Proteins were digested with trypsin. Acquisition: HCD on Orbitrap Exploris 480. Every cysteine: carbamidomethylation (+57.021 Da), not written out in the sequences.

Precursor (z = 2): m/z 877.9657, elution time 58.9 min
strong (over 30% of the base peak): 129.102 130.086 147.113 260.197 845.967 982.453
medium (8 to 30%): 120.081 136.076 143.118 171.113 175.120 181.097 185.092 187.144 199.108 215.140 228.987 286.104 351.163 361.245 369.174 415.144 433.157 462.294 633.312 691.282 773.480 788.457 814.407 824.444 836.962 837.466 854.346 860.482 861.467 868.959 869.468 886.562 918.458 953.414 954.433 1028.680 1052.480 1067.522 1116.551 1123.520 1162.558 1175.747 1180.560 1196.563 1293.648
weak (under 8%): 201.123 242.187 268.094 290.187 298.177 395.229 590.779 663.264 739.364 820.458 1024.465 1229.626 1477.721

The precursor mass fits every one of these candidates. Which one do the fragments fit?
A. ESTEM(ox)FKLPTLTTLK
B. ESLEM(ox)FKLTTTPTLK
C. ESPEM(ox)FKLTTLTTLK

A fits best.

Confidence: near certain, 99%
Ion assignments:
m/z 120.081: F immonium
m/z 129.102: y1-H2O
m/z 130.086: y1-NH3
m/z 147.113: y1
m/z 242.187: y2-H2O
m/z 260.197: y2
m/z 361.245: y3
m/z 462.294: y4
m/z 590.779: b10++
m/z 739.364: b13-H2O++
m/z 773.480: y7
m/z 845.967: precursor-CH4SO++
m/z 868.959: precursor-H2O++
m/z 869.468: precursor-H2O++ iso1
m/z 886.562: y8
m/z 918.458: b8-CH4SO
m/z 982.453: b8
m/z 1116.551: b10-CH4SO
m/z 1162.558: b10-H2O
m/z 1180.560: b10
m/z 1293.648: b11
m/z 1477.721: b13-H2O